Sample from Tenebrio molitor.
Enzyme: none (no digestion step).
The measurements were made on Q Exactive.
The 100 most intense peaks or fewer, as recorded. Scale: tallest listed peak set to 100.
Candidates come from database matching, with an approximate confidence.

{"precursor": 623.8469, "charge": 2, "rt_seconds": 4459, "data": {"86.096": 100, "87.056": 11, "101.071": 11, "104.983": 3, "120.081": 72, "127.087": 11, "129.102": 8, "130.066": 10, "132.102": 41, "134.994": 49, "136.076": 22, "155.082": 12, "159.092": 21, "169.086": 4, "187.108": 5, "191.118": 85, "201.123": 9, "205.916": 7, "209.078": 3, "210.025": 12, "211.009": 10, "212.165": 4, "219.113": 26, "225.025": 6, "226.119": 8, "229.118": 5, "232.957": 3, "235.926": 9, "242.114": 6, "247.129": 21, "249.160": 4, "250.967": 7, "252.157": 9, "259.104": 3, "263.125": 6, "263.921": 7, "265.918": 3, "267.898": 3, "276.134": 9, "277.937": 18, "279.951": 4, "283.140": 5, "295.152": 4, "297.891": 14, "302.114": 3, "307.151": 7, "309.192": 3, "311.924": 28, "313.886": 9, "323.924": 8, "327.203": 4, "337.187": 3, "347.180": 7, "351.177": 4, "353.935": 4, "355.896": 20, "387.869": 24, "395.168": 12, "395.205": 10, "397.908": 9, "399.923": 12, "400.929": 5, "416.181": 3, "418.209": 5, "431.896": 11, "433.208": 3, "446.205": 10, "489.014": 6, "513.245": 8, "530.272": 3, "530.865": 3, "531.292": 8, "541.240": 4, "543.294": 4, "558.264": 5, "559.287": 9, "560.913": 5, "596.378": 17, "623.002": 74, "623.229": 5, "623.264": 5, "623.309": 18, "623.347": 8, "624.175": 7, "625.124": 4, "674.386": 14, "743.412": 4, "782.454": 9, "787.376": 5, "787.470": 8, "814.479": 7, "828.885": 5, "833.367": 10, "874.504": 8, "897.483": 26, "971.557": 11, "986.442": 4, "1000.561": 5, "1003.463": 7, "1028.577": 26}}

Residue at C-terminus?
L/I, that is, leucine or isoleucine.

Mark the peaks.
imm(L/I) 86.096; a(2) 191.118; imm(F) 120.081; y(1) 132.102; y(9) 1028.577; b(2) 219.113; imm(W) 159.092; y(2) 247.129; y(5) 674.386; internal-GP 155.082; y(8) 971.557; internal-GP-28 127.087; b(3) 276.134; internal-SI 201.123; y(6) 787.470; y(7) 874.504; b(8) 814.479; internal-GPS 242.114; y(2)-18 229.118; b(9) 1000.561; internal-KIWD 543.294; internal-WD 302.114; y(3) 433.208

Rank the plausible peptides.
1. AFGPSIKIWDL, firm, 99%